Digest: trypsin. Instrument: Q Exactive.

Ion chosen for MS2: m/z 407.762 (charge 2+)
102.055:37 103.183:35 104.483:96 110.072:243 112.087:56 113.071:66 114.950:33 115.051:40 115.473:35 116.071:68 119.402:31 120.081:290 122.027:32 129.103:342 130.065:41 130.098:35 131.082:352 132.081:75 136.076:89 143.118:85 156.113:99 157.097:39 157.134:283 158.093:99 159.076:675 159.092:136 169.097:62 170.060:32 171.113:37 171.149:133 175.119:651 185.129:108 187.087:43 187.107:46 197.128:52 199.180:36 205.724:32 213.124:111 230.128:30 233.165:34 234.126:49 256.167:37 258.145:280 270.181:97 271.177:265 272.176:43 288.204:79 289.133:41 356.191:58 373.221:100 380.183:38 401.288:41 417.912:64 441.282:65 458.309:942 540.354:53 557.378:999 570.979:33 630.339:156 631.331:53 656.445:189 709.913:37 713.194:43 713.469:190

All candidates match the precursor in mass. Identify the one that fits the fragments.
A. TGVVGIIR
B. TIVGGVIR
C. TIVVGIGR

A fits best.

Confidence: high, 99%
Labelled peaks: [(175.119, "y1+"), (288.204, "y2+"), (401.288, "y3+"), (458.309, "y4+"), (557.378, "y5+"), (656.445, "y6+"), (713.469, "y7+"), (159.076, "b2+"), (258.145, "b3+"), (158.093, "y1-NH3+"), (271.177, "y2-NH3+"), (441.282, "y4-NH3+"), (540.354, "y5-NH3+"), (131.082, "a2+"), (129.103, "int(GV-CO)"), (143.118, "int(GI-CO)"), (157.097, "int(GV)"), (171.113, "int(GI)"), (256.167, "int(GVV)"), (270.181, "int(VGI)"), (112.087, "R-NH3 immonium")]